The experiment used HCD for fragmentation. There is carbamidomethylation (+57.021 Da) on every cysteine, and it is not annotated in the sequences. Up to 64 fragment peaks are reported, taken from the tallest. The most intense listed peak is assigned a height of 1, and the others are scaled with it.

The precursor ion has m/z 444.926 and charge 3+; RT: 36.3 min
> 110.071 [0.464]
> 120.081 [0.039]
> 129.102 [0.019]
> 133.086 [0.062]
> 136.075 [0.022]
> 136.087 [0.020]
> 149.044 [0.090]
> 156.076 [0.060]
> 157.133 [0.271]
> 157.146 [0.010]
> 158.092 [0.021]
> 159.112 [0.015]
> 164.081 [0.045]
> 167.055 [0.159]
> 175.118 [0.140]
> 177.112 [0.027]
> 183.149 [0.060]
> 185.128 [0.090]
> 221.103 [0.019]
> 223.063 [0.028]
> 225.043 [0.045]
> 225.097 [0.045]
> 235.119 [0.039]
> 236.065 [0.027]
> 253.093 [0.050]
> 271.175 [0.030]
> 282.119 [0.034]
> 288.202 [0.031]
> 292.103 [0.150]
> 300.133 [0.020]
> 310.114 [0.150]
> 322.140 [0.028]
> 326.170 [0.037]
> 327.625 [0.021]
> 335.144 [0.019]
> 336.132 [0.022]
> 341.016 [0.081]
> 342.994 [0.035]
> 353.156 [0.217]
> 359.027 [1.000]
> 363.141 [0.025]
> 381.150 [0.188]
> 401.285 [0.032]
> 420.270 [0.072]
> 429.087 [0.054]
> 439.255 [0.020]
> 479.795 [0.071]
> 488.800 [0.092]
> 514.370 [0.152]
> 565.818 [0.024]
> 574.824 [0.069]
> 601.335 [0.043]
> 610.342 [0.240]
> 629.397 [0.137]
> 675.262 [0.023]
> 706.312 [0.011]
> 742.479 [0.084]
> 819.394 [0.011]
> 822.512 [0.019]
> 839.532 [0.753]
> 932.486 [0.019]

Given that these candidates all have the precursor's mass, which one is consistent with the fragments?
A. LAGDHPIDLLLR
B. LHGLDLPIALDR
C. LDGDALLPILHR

A fits best.

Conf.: 99%
Peaks accounted for: [(110.071, "imm H"), (157.133, "a(2)"), (158.092, "y(1)-NH3"), (175.118, "y(1)"), (185.128, "b(2)"), (225.097, "int(DH-CO)"), (235.119, "int(HP)"), (253.093, "int(DH)"), (271.175, "y(2)-NH3"), (288.202, "y(2)"), (310.114, "int(GDH)"), (326.170, "int(PID)"), (381.150, "int(AGDH)"), (401.285, "y(3)"), (420.270, "y(7)++"), (439.255, "int(PIDL)"), (479.795, "y(8)-H2O++"), (488.800, "y(8)++"), (514.370, "y(4)"), (565.818, "y(10)-H2O++"), (574.824, "y(10)++"), (601.335, "y(11)-H2O++"), (610.342, "y(11)++"), (629.397, "y(5)"), (742.479, "y(6)"), (819.394, "b(8)"), (822.512, "y(7)-NH3"), (839.532, "y(7)"), (932.486, "b(9)")]